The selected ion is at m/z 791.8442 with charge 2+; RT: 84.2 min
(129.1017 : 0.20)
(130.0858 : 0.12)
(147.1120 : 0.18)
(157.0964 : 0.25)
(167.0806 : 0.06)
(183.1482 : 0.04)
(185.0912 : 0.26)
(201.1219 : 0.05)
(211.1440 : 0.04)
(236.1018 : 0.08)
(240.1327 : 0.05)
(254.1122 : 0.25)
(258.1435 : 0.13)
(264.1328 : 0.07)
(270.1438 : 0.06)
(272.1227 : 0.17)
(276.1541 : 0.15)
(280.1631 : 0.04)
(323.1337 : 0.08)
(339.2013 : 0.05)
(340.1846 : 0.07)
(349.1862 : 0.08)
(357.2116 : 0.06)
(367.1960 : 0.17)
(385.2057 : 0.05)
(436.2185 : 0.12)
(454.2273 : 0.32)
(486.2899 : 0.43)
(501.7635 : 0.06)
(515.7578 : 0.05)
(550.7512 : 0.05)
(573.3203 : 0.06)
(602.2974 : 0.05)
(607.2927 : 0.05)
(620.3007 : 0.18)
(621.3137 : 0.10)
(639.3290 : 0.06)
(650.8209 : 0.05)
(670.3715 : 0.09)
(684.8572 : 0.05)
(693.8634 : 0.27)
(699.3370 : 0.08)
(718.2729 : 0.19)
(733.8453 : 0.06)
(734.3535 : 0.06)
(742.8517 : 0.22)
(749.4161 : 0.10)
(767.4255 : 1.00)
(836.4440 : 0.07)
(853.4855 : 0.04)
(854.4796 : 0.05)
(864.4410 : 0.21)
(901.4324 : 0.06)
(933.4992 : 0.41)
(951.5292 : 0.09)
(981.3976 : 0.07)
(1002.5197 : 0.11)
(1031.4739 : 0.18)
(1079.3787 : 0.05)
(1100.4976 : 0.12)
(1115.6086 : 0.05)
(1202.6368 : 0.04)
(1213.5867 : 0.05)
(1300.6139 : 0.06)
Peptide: SPSLS(+79.97)PS(+79.97)PPSPIEK 50%; SPSLS(+79.97)PS(+79.97)PPSPLEK 50%
These differ only by I and L, which have the same mass.
Fragment ions, assuming the first: y1-H2O+ (129.1017); y1-NH3+ (130.0858); y1+ (147.1120); a2+ (157.0964); b2-H2O+ (167.0806); internal PI-CO (183.1482); b2+ (185.0912); internal SL (201.1219); internal PI (211.1440); b3-H2O+ (254.1122); y2-H2O+ (258.1435); b3+ (272.1227); y2+ (276.1541); internal PIE (340.1846); a4+ (357.2116); b4-H2O+ (367.1960); b4+ (385.2057); b5-H3PO4+ (454.2273); y4+ (486.2899); y10-H3PO4++ (550.7512); y5+ (573.3203); y11-H3PO4++ (607.2927); y6+ (670.3715); y13-H3PO4++ (699.3370); b7-H3PO4+ (718.2729); precursor-H3PO4++ (742.8517); y7-H2O+ (749.4161); y7+ (767.4255); y8-H3PO4+ (836.4440); y9-H3PO4+ (933.4992); y9+ (1031.4739); b10-H2O+ (1079.3787); y10-H3PO4+ (1100.4976); y11-H3PO4+ (1213.5867); y12-H3PO4+ (1300.6139)

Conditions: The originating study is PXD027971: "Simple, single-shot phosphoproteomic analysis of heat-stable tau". Species in the dataset: Macaca mulatta and Rattus norvegicus. Sample conditions: material: dorsolateral prefrontal cortex; time: 7 years of age; age group: young; extract: heat-stable fraction, TiO2 phosphopeptide enrichment. Protein cleavage by trypsin. MS used: Q Exactive.